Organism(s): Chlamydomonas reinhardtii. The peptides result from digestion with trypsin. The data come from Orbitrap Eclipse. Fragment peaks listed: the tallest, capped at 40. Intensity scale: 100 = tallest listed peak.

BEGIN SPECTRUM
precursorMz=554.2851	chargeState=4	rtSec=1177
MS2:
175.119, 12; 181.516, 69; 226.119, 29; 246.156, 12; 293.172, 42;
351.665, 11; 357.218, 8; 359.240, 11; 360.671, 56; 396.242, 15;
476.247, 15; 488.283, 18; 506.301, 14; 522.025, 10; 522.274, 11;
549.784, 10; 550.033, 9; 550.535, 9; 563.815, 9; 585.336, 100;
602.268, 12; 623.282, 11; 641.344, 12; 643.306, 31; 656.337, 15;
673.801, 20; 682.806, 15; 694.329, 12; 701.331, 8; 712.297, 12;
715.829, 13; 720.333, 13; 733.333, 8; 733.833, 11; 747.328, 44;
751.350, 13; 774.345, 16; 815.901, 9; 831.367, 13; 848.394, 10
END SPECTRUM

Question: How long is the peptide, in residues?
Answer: It contains 19 residues.

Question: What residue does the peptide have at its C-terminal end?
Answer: The residue is arginine (R).

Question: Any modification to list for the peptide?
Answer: No, nothing to report.

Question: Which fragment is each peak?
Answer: [(175.12, "y_1 +R"), (359.24, "y_3 +AI"), (488.28, "y_4 +E"), (585.34, "y_5 +P"), (293.17, "y_5^2+"), (357.22, "y_6^2+ +K"), (506.30, "y_9^2+ +LAN"), (563.82, "y_10^2+ +D"), (522.03, "y_18^4+"), (643.31, "b_5"), (774.35, "b_6 +M"), (831.37, "b_7 +G"), (602.27, "b_10^2+ +KED"), (694.33, "b_12^2+ +LA"), (751.35, "b_13^2+ +N"), (549.78, "p-H2O^4+"), (550.03, "p-NH3^4+"), (522.27, "y_18^4+ iso1")]

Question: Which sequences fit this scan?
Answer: EREVEMGKEDLANKPEAIR
Certainty: 99%